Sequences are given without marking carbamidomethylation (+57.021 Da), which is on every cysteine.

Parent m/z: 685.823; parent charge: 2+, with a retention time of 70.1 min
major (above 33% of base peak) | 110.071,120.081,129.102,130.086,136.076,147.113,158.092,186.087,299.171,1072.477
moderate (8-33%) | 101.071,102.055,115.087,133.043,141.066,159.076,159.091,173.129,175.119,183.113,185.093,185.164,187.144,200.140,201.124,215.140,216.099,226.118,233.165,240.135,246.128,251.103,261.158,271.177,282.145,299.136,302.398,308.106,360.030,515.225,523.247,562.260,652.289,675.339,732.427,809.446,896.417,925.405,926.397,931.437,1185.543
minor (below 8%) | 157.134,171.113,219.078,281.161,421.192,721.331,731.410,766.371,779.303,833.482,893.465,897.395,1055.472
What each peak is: 147.11 is y1, 523.25 is y4, 652.29 is y5, 925.41 is y7, 1072.48 is y8, 1185.54 is y9, 186.09 is b2, 299.17 is b3, 129.10 is y1-H2O, 130.09 is y1-NH3, 281.16 is b3-H2O, 282.15 is b3-NH3, 158.09 is a2, 271.18 is a3, 141.07 is internal-SA-H2O, 159.08 is internal-SA, 233.17 is internal-LF-CO, 261.16 is internal-LF, 308.11 is internal-FC, 421.19 is internal-LFC, 102.06 is imm. E, 120.08 is imm. F, 133.04 is imm. C(cam), 159.09 is imm. W
First choice: NALFCLESAW(diox)K [85%]
Mods: dioxidation on W10 | Calculated mass: 1369.6336 Da | Matched intensity: 58% | Bond coverage: 6 of 10 | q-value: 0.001 | Residues whose order the peaks leave open: N1-A2, C5-L6, S8-W10

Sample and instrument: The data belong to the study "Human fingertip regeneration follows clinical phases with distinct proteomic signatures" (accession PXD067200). The sample was prepared from Homo sapiens. Sample details: material: wound fluid; clinical group: fingertip amputation wound; treatment: silicone finger cap. Digestion of the proteins employed trypsin. What were the spectra measured on? Q Exactive HF.